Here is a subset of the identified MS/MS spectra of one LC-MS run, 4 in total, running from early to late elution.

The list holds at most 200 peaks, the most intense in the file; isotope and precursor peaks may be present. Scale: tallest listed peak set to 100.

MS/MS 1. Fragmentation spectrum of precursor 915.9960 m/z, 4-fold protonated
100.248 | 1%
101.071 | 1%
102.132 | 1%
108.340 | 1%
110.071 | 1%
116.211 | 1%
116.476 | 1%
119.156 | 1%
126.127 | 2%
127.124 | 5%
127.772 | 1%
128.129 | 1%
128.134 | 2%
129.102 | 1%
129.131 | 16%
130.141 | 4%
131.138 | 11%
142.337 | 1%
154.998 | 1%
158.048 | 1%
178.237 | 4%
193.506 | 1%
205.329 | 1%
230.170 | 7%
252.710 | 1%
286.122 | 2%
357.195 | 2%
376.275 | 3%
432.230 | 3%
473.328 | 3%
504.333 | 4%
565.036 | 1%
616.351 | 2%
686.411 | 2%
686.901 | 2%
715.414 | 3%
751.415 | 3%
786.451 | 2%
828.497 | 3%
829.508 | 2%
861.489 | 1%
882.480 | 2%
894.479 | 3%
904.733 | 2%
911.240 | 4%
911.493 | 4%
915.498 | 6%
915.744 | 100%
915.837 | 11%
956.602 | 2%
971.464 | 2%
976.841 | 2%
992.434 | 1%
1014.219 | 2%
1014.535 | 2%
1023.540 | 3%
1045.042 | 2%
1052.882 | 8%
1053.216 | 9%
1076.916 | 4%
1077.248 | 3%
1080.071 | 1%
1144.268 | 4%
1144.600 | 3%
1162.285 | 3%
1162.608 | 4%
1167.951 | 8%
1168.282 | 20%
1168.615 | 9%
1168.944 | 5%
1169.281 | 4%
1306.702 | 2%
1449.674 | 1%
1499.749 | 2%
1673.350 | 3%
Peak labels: [(376.275, "y1"), (504.333, "y2"), (861.489, "y5"), (686.411, "y9^2"), (786.451, "y11^2"), (1023.540, "y15^2"), (1080.071, "y16^2"), (882.480, "y18^3"), (1014.219, "y22^3"), (1076.916, "y24^3"), (432.230, "b2"), (686.901, "b9^2"), (751.415, "b10^2"), (1045.042, "b15^2"), (976.841, "b22^3"), (1014.535, "b23^3"), (1052.882, "b24^3"), (715.414, "y4-17"), (911.240, "p-18^4"), (911.493, "p-17^4"), (915.744, "p^4"), (101.071, "imm(Q)"), (230.170, "tag ion"), (126.127, "tag reporter"), (127.124, "tag reporter"), (128.129, "tag reporter"), (128.134, "tag reporter"), (129.131, "tag reporter"), (130.141, "tag reporter"), (131.138, "tag reporter"), (1053.216, "b24^3 M+1"), (1077.248, "y24^3 M+1")]
Candidate: [TMT6plex]-SDTSGPQIK[TMT6plex]ELTDEEAERLQLEIDQK[TMT6plex] via the M+1 peak (near certain)
Intensity explained: 63%; Bond coverage: 13 of 25; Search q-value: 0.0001; Neutral mass: 3659.955 Da (M+1 peak)

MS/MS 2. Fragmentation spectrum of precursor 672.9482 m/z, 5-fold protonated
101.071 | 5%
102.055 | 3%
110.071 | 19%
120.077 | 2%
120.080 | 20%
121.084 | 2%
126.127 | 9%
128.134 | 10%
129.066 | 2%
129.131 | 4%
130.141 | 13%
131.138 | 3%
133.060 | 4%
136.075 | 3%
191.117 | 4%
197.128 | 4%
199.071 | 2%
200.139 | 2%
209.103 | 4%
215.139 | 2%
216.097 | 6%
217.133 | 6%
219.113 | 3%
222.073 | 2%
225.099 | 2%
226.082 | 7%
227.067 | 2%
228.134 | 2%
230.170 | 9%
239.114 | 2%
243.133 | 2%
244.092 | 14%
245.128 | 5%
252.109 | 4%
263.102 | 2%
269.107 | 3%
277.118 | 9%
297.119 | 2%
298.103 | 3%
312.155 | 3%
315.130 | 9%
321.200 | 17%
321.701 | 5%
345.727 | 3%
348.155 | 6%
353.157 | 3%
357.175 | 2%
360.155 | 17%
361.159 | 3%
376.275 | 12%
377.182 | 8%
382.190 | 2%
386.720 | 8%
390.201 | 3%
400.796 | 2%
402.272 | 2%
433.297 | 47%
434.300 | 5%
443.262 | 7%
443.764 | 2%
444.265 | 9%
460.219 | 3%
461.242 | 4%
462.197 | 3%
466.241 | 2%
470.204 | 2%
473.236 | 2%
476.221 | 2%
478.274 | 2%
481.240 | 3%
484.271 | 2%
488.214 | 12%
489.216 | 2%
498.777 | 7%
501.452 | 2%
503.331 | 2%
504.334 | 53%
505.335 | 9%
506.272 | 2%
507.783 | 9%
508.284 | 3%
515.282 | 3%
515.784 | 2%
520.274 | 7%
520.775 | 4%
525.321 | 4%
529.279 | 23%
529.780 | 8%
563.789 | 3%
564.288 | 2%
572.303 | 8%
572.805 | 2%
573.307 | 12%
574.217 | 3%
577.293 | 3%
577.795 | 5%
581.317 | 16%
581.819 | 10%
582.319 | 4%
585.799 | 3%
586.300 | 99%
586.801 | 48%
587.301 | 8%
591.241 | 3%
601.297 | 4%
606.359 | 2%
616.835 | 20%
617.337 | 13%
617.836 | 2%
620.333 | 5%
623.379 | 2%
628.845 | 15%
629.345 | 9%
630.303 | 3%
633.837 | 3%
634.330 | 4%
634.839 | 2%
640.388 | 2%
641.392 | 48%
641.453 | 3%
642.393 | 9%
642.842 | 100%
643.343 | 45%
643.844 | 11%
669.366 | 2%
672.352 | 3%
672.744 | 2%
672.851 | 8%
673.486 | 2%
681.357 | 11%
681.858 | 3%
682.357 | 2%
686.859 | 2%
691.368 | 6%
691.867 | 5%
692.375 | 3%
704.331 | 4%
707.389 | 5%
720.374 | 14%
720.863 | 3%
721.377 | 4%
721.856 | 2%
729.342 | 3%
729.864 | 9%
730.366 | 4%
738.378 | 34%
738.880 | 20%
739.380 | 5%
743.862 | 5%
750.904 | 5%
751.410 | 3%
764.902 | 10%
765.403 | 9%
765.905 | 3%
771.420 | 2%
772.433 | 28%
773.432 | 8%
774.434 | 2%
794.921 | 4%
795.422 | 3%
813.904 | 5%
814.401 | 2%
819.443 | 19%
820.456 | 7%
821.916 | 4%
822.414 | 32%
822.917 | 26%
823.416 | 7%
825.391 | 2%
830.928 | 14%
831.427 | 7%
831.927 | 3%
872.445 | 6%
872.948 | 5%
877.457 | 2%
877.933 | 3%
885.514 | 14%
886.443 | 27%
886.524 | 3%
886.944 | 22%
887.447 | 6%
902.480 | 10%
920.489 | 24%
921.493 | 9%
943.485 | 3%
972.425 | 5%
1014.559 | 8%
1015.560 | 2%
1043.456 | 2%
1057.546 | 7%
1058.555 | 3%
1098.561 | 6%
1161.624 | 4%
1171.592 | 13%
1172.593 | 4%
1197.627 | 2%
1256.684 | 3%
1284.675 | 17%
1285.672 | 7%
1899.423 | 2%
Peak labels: [(376.275, "y1"), (433.297, "y2"), (504.334, "y3"), (641.392, "y4"), (321.200, "y4^2"), (772.433, "y5"), (386.720, "y5^2"), (885.514, "y6"), (443.262, "y6^2"), (1014.559, "y7"), (507.783, "y7^2"), (1161.624, "y8"), (581.317, "y8^2"), (616.835, "y9^2"), (681.357, "y10^2"), (738.378, "y11^2"), (794.921, "y12^2"), (444.265, "b2"), (573.307, "b3"), (720.374, "b4"), (819.443, "b5"), (920.489, "b6"), (1057.546, "b7"), (529.279, "b7^2"), (1171.592, "b8"), (586.300, "b8^2"), (1284.675, "b9"), (642.842, "b9^2"), (691.368, "b10^2"), (764.902, "b11^2"), (822.414, "b12^2"), (886.443, "b13^2"), (623.379, "y4-18"), (498.777, "y7-18^2"), (729.864, "y11-17^2"), (902.480, "b6-18"), (520.274, "b7-18^2"), (577.293, "b8-18^2"), (633.837, "b9-18^2"), (634.330, "b9-17^2"), (813.904, "b12-17^2"), (877.933, "b13-17^2"), (1256.684, "a9"), (672.744, "p^5"), (129.066, "AG internal"), (191.117, "AF-28 internal"), (200.139, "NL-28 internal"), (209.103, "HA internal"), (215.139, "EL-28 internal"), (216.097, "DQ-28 internal"), (217.133, "PF-28 internal"), (219.113, "AF internal"), (228.134, "NL internal"), (239.114, "TH internal"), (243.133, "EL internal"), (244.092, "DQ internal"), (245.128, "PF internal"), (252.109, "HN internal"), (263.102, "FD internal"), (269.107, "MH internal"), (277.118, "EF internal"), (297.119, "NEA-18 internal"), (315.130, "NEA internal"), (348.155, "EAF internal"), (353.157, "THN internal"), (357.175, "DQI internal"), (360.155, "PFD internal"), (382.190, "LMH internal"), (390.201, "FEL internal"), (461.242, "AFEL internal"), (462.197, "NEAF internal"), (466.241, "THNL internal"), (473.236, "LPFD internal"), (488.214, "PFDQ internal"), (601.297, "PFDQI internal"), (101.071, "imm(Q)"), (102.055, "imm(E)"), (110.071, "imm(H)"), (120.080, "imm(F)"), (230.170, "tag ion"), (126.127, "tag reporter"), (128.134, "tag reporter"), (129.131, "tag reporter"), (130.141, "tag reporter"), (131.138, "tag reporter"), (121.084, "imm(F) M+1"), (321.701, "y4^2 M+1"), (361.159, "PFD internal M+1"), (434.300, "y2 M+1"), (443.764, "y6^2 M+1"), (489.216, "PFDQ internal M+1"), (505.335, "y3 M+1"), (508.284, "y7^2 M+1"), (520.775, "b7-18^2 M+1"), (529.780, "b7^2 M+1"), (577.795, "b8-18^2 M+1"), (581.819, "y8^2 M+1"), (582.319, "y8^2 M+2"), (586.801, "b8^2 M+1"), (587.301, "b8^2 M+2"), (617.337, "y9^2 M+1"), (617.836, "y9^2 M+2"), (642.393, "y4 M+1"), (643.343, "b9^2 M+1"), (643.844, "b9^2 M+2"), (681.858, "y10^2 M+1"), (682.357, "y10^2 M+2"), (691.867, "b10^2 M+1"), (692.375, "b10^2 M+2"), (721.377, "b4 M+1"), (730.366, "y11-17^2 M+1"), (738.880, "y11^2 M+1"), (739.380, "y11^2 M+2"), (765.403, "b11^2 M+1"), (765.905, "b11^2 M+2"), (773.432, "y5 M+1"), (774.434, "y5 M+2"), (795.422, "y12^2 M+1"), (814.401, "b12-17^2 M+1"), (822.917, "b12^2 M+1"), (823.416, "b12^2 M+2"), (886.524, "y6 M+1"), (886.944, "b13^2 M+1"), (887.447, "b13^2 M+2"), (921.493, "b6 M+1"), (1015.560, "y7 M+1"), (1058.555, "b7 M+1"), (1172.593, "b8 M+1"), (1285.672, "b9 M+1")]
Candidate: [TMT6plex]-VDEFVTHNLPFDQINEAFELMHAGK[TMT6plex] via the M+1 peak (near certain)
Intensity explained: 84%; Bond coverage: 23 of 24; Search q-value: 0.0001; Neutral mass: 3359.705 Da (M+1 peak)

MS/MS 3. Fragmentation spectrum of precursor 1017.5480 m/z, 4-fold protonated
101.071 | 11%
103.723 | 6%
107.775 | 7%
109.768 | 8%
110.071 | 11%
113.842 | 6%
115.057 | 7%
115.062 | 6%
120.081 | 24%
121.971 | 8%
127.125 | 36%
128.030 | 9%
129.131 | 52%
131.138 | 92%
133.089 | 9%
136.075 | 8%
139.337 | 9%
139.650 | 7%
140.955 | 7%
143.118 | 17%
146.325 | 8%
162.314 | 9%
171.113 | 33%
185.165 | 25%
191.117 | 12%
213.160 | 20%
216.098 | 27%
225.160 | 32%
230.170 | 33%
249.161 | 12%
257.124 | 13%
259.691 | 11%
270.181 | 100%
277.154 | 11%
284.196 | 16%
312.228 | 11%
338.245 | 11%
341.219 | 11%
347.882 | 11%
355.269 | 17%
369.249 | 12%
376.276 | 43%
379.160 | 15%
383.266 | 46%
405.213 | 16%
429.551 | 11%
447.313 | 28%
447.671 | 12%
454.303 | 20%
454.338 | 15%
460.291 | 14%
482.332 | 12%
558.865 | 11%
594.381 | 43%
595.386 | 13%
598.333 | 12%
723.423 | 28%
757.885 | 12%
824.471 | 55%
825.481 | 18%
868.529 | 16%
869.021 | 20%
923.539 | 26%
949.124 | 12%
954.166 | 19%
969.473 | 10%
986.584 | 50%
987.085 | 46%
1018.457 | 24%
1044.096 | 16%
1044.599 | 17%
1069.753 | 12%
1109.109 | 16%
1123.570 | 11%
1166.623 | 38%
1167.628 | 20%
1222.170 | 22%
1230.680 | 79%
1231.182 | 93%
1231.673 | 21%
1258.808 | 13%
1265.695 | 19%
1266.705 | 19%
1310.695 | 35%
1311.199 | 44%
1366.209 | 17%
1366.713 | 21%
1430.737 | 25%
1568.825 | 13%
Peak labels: [(376.276, "y1"), (447.313, "y2"), (594.381, "y3"), (723.423, "y4"), (824.471, "y5"), (923.539, "y6"), (1166.623, "y8"), (1265.695, "y9"), (868.529, "y11^2"), (986.584, "y13^2"), (1044.096, "y14^2"), (1230.680, "y17^2"), (1310.695, "y18^2"), (171.113, "b2"), (270.181, "b3"), (383.266, "b4"), (482.332, "b5"), (1222.170, "y17-17^2"), (1366.209, "y19-17^2"), (143.118, "a2"), (355.269, "a4"), (454.338, "a5"), (185.165, "LV-28 internal"), (213.160, "LV internal"), (216.098, "SQ internal"), (249.161, "YL-28 internal"), (257.124, "QQ internal"), (277.154, "YL internal"), (284.196, "LVA internal"), (312.228, "VLV internal"), (379.160, "SQY internal"), (405.213, "QYL internal"), (101.071, "imm(Q)"), (110.071, "imm(H)"), (120.081, "imm(F)"), (136.075, "imm(Y)"), (230.170, "tag ion"), (127.125, "tag reporter"), (129.131, "tag reporter"), (131.138, "tag reporter"), (595.386, "y3 M+1"), (825.481, "y5 M+1"), (987.085, "y13^2 M+1"), (1044.599, "y14^2 M+1"), (1167.628, "y8 M+1"), (1231.182, "y17^2 M+1"), (1266.705, "y9 M+1"), (1311.199, "y18^2 M+1"), (1366.713, "y19-17^2 M+1")]
Candidate: GLVLVAFSQYLQQC[Carbamidomethyl]PFEDHVK[TMT6plex]LVNEVTEFAK[TMT6plex] (near certain)
Precursor mass error: -0.4 ppm; Intensity explained: 75%; Bond coverage: 17 of 30; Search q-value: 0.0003; Neutral mass: 4066.163 Da

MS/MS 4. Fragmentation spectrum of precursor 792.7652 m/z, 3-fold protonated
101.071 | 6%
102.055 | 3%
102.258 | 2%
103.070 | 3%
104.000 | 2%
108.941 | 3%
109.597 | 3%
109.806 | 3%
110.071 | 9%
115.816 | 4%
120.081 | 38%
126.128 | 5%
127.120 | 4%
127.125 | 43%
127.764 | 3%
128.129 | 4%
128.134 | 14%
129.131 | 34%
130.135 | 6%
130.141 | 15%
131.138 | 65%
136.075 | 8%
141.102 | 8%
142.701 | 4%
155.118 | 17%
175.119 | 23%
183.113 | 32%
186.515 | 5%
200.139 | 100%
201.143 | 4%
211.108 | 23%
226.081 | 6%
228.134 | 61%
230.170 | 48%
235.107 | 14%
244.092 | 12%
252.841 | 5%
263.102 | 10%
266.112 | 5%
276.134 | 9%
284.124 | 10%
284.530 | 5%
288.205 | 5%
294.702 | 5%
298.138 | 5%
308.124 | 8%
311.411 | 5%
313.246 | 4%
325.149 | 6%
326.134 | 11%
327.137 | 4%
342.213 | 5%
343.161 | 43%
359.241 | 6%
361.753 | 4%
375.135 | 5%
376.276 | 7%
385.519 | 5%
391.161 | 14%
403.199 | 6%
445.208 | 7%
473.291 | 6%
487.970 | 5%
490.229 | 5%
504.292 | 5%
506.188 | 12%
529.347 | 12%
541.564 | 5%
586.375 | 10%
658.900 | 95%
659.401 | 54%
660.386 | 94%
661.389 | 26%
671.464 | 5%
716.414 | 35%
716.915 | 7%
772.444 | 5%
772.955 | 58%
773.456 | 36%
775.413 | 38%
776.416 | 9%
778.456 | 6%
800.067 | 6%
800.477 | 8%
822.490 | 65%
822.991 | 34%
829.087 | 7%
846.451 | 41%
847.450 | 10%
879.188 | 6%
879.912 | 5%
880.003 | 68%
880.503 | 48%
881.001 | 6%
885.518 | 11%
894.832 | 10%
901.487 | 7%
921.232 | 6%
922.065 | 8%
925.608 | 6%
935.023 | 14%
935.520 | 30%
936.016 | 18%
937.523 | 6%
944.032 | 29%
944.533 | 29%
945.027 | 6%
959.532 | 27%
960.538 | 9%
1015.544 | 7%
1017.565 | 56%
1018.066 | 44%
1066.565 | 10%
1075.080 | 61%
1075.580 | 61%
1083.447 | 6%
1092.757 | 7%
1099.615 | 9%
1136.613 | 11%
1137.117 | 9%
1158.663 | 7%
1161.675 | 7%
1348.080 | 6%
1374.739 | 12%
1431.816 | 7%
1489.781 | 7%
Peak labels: [(175.119, "y1"), (288.205, "y2"), (359.241, "y3"), (529.347, "y5"), (660.386, "y6"), (775.413, "y7"), (846.451, "y8"), (959.532, "y9"), (658.900, "y10^2"), (1431.816, "y11"), (716.414, "y11^2"), (772.955, "y12^2"), (822.490, "y13^2"), (880.003, "y14^2"), (944.032, "y15^2"), (1017.565, "y16^2"), (1075.080, "y17^2"), (228.134, "b2"), (343.161, "b3"), (490.229, "b4"), (342.213, "y3-17"), (935.023, "y15-18^2"), (935.520, "y15-17^2"), (1066.565, "y17-17^2"), (211.108, "b2-17"), (325.149, "b3-18"), (326.134, "b3-17"), (200.139, "a2"), (235.107, "DF-28 internal"), (244.092, "QD internal"), (263.102, "DF internal"), (276.134, "FQ internal"), (375.135, "ADMG internal"), (391.161, "DFQ internal"), (473.291, "DK[TMT6plex] internal"), (506.188, "DFQD internal"), (586.375, "LDK[TMT6plex] internal"), (101.071, "imm(Q)"), (120.081, "imm(F)"), (230.170, "tag ion"), (126.128, "tag reporter"), (127.120, "tag reporter"), (127.125, "tag reporter"), (128.129, "tag reporter"), (128.134, "tag reporter"), (129.131, "tag reporter"), (130.135, "tag reporter"), (130.141, "tag reporter"), (131.138, "tag reporter"), (201.143, "a2 M+1"), (327.137, "b3-17 M+1"), (659.401, "y10^2 M+1"), (661.389, "y6 M+1"), (716.915, "y11^2 M+1"), (773.456, "y12^2 M+1"), (776.416, "y7 M+1"), (822.991, "y13^2 M+1"), (847.450, "y8 M+1"), (880.503, "y14^2 M+1"), (881.001, "y14^2 M+2"), (936.016, "y15-17^2 M+1"), (944.533, "y15^2 M+1"), (945.027, "y15^2 M+2"), (960.538, "y9 M+1"), (1018.066, "y16^2 M+1"), (1075.580, "y17^2 M+1")]
Candidate: NLDFQDVLDK[TMT6plex]LADMGIAIR (near certain)
Precursor mass error: +0.7 ppm; Intensity explained: 82%; Bond coverage: 16 of 18; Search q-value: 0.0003; Neutral mass: 2375.274 Da

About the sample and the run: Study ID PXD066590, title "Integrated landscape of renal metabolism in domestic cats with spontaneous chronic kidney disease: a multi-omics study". The sample analysed here came from Felis catus. Sample details: material: kidney medulla. Proteins were digested with trypsin. Data acquired on Orbitrap Fusion Lumos.